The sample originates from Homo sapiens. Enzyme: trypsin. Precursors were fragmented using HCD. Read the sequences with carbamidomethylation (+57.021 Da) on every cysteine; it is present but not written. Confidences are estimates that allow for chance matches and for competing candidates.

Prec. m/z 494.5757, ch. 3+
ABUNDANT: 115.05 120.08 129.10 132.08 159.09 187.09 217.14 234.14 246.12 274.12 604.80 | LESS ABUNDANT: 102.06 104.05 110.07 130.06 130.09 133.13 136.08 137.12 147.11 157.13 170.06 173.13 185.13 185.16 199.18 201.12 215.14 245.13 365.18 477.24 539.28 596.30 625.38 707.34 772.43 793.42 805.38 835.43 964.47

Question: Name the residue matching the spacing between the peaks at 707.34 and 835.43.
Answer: The observed gap, 128.09, agrees with the residue mass of lysine (K), 128.09.

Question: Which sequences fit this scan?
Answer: SWMLEKDNLMSK (0.99)

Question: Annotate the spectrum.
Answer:
102.06: immonium E
104.05: immonium M
129.10: y1-H2O
130.09: y1-NH3
147.11: y1
159.09: immonium W
217.14: int(ML-CO)
234.14: y2
245.13: int(ML)
246.12: a2
274.12: b2
365.18: y3
539.28: y9(2+)
604.80: y10(2+)
707.34: y6
835.43: y7
964.47: y8

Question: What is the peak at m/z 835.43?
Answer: That peak, m/z 835.43, is y7: the last 7 residues (KDNLMSK), charge 1+.